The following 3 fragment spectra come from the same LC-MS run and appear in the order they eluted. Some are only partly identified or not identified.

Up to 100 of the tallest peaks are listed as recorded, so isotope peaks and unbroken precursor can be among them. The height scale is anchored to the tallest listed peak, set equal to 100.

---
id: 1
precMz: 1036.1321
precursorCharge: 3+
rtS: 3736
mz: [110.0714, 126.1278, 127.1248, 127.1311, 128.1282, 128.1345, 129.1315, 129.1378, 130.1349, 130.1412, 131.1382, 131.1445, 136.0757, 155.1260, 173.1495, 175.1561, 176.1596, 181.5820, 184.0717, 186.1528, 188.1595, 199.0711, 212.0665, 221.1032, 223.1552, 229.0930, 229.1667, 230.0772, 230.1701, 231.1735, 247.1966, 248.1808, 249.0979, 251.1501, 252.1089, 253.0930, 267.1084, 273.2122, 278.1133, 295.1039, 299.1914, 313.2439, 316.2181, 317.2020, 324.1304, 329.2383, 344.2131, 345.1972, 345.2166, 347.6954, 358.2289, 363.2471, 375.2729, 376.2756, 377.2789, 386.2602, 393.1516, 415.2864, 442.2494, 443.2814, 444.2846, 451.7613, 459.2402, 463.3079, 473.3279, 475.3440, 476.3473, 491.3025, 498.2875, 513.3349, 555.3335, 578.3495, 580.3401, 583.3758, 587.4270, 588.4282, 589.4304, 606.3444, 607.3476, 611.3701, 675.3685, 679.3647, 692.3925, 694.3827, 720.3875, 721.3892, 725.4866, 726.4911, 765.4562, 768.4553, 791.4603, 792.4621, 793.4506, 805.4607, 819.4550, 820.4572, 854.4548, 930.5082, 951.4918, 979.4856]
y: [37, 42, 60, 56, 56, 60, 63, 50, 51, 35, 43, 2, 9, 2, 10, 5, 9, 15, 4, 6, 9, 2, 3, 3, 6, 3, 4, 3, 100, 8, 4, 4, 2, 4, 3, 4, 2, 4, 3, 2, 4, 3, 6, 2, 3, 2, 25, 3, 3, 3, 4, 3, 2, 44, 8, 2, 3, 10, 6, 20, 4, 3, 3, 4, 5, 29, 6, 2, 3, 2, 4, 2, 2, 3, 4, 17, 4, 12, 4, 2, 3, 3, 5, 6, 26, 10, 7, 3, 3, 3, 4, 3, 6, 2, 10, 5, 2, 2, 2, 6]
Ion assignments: {"376.2756": "y1", "475.3440": "y2", "588.4282": "y3", "725.4866": "y4", "363.2471": "y4++", "344.2131": "b1", "443.2814": "b2", "606.3444": "b3", "720.3875": "b4", "819.4550": "b5", "979.4856": "b6", "316.2181": "a1", "415.2864": "a2", "578.3495": "a3", "692.3925": "a4", "791.4603": "a5", "951.4918": "a6", "223.1552": "internal HI-CO", "229.0930": "internal NN", "230.0772": "internal ND", "249.0979": "internal EH-H2O", "251.1501": "internal HI", "267.1084": "internal EH", "278.1133": "internal YN", "324.1304": "internal GEH", "110.0714": "immonium H", "136.0757": "immonium Y", "230.1701": "whole tag", "126.1278": "reporter ion", "127.1248": "reporter ion", "127.1311": "reporter ion", "128.1282": "reporter ion", "128.1345": "reporter ion", "129.1315": "reporter ion", "129.1378": "reporter ion", "130.1349": "reporter ion", "130.1412": "reporter ion", "131.1382": "reporter ion", "131.1445": "reporter ion", "231.1735": "whole tag iso1", "345.2166": "b1 iso1", "377.2789": "y1 iso1", "444.2846": "b2 iso1", "476.3473": "y2 iso1", "589.4304": "y3 iso1", "607.3476": "b3 iso1", "721.3892": "b4 iso1", "726.4911": "y4 iso1", "792.4621": "a5 iso1", "820.4572": "b5 iso1"}
Possible peptides:
  [+229.1629]-NVYNVC[+57.0215]S[+79.9663]ENNM[+15.9949]NDNNSGEHIVK[+229.1629] with an M+1 precursor, 50%
  [+229.1629]-NVYNVC[+57.0215]SENNM[+15.9949]NDNNS[+79.9663]GEHIVK[+229.1629] with an M+1 precursor, 40%
  other, 10%

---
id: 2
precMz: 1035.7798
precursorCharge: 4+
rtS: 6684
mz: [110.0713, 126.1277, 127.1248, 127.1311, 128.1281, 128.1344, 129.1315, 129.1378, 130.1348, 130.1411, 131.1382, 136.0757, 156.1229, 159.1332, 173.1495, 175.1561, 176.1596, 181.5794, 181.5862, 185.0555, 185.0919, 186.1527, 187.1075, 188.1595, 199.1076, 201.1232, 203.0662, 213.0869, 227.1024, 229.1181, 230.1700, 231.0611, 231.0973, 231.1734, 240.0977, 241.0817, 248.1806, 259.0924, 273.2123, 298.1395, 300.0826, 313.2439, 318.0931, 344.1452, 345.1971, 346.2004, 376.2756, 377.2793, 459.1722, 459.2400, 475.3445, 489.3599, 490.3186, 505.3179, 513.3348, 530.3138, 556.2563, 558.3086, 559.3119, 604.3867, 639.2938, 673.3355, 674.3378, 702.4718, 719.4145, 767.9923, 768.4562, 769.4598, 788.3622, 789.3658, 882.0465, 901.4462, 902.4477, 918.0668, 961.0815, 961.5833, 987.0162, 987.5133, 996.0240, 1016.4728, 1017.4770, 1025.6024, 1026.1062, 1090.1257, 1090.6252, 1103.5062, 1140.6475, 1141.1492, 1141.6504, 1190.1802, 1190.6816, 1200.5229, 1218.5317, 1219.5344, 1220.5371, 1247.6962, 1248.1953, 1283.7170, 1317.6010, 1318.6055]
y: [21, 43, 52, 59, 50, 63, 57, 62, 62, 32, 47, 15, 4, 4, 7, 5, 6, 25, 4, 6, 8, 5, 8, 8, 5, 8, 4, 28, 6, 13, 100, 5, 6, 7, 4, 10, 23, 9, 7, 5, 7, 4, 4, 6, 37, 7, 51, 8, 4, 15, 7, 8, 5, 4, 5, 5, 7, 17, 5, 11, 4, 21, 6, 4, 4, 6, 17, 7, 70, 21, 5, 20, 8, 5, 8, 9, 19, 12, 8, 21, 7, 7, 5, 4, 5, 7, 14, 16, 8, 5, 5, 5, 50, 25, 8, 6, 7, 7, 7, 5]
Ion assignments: {"376.2756": "y1", "475.3445": "y2", "604.3867": "y3", "719.4145": "y4", "767.9923": "y7++", "882.0465": "y9++", "961.0815": "y11++", "1025.6024": "y12++", "1090.1257": "y13++", "1140.6475": "y14++", "1190.1802": "y15++", "1247.6962": "y16++", "345.1971": "b1", "459.2400": "b2", "558.3086": "b3", "673.3355": "b4", "788.3622": "b5", "901.4462": "b6", "1016.4728": "b7", "1103.5062": "b8", "1218.5317": "b9", "1317.6010": "b10", "1200.5229": "b9-H2O", "530.3138": "a3", "185.0555": "internal DS-H2O", "201.1232": "internal VT", "203.0662": "internal DS", "213.0869": "internal TE-H2O", "229.1181": "internal DL", "231.0611": "internal DD", "231.0973": "internal TE", "241.0817": "internal EE-H2O", "259.0924": "internal EE", "300.0826": "internal DSD-H2O", "318.0931": "internal DSD", "344.1452": "internal DDL", "459.1722": "internal DDLD", "230.1700": "whole tag", "126.1277": "reporter ion", "127.1248": "reporter ion", "127.1311": "reporter ion", "128.1281": "reporter ion", "128.1344": "reporter ion", "129.1315": "reporter ion", "129.1378": "reporter ion", "130.1348": "reporter ion", "130.1411": "reporter ion", "131.1382": "reporter ion", "231.1734": "whole tag iso1", "346.2004": "b1 iso1", "377.2793": "y1 iso1", "559.3119": "b3 iso1", "674.3378": "b4 iso1", "789.3658": "b5 iso1", "902.4477": "b6 iso1", "961.5833": "y11++ iso1", "1017.4770": "b7 iso1", "1026.1062": "y12++ iso1", "1090.6252": "y13++ iso1", "1141.1492": "y14++ iso1", "1141.6504": "y14++ iso2", "1190.6816": "y15++ iso1", "1219.5344": "b9 iso1", "1220.5371": "b9 iso2", "1248.1953": "y16++ iso1", "1318.6055": "b10 iso1"}
Possible peptides:
  [+229.1629]-N[+0.9840]NVDDLDSDVEEADVTEESAVETK[+229.1629]K[+229.1629]DEVK[+229.1629], 95%

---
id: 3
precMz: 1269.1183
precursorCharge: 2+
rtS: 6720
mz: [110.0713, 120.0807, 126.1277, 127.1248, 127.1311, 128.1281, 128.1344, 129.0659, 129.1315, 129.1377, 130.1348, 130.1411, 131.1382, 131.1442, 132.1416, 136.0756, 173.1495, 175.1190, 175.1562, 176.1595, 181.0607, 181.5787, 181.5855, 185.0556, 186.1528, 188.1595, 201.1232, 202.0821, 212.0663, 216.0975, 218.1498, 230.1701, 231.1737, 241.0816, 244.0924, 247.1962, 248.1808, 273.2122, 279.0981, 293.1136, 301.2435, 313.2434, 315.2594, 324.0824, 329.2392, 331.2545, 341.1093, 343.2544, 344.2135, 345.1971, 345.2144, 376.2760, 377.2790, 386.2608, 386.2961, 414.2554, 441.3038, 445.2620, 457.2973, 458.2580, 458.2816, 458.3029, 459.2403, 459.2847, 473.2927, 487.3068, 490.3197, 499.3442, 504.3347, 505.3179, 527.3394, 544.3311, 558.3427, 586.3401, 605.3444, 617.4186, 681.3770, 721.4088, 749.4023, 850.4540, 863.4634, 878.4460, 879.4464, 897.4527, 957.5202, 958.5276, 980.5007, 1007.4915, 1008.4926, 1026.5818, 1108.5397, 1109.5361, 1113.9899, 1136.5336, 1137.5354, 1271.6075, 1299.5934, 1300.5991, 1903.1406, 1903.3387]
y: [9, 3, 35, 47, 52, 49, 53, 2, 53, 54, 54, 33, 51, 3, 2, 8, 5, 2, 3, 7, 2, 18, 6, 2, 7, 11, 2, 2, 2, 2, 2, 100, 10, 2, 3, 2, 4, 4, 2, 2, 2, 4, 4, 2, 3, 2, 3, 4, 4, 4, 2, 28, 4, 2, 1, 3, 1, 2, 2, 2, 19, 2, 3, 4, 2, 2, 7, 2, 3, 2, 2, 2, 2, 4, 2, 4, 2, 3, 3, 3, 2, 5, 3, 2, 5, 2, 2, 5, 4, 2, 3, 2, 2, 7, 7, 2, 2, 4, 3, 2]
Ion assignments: {"376.2760": "y1", "504.3347": "y2", "617.4186": "y3", "343.2544": "b1", "458.2816": "b2", "586.3401": "b3", "749.4023": "b4", "878.4460": "b5", "1007.4915": "b6", "1136.5336": "b7", "1299.5934": "b8", "487.3068": "y2-NH3", "1026.5818": "y7-H3PO4", "315.2594": "a1", "558.3427": "a3", "721.4088": "a4", "850.4540": "a5", "1108.5397": "a7", "1271.6075": "a8", "136.0756": "immonium Y", "230.1701": "whole tag", "126.1277": "reporter ion", "127.1248": "reporter ion", "127.1311": "reporter ion", "128.1281": "reporter ion", "128.1344": "reporter ion", "129.1315": "reporter ion", "129.1377": "reporter ion", "130.1348": "reporter ion", "130.1411": "reporter ion", "131.1382": "reporter ion", "131.1442": "reporter ion", "132.1416": "reporter ion iso1", "231.1737": "whole tag iso1", "377.2790": "y1 iso1", "459.2847": "b2 iso1", "879.4464": "b5 iso1", "1008.4926": "b6 iso1", "1109.5361": "a7 iso1", "1137.5354": "b7 iso1", "1300.5991": "b8 iso1"}
Possible peptides:
  [+229.1629]-LDQYEEEYLPS[+79.9663]NEIQK[+229.1629] with an M+1 precursor, 98%

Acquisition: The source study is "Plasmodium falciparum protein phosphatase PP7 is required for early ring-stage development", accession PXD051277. organism=Plasmodium falciparum 3D7. The sample: strain: 3D7 DiCre PP7-HA:loxP; material: schizonts (saponin-lysed parasite pellet); medium: RPMI 1640 with Albumax II in human erythrocytes; extract: SMOAC phosphopeptide enrichment, basic reversed-phase fractionation; tmt channels: vehicle (DMSO) vs rapamycin-induced PP7 disruption, 5 each; fraction: fraction 4. Proteolysis: trypsin. Recorded with HCD fragmentation (instrument: Orbitrap Eclipse).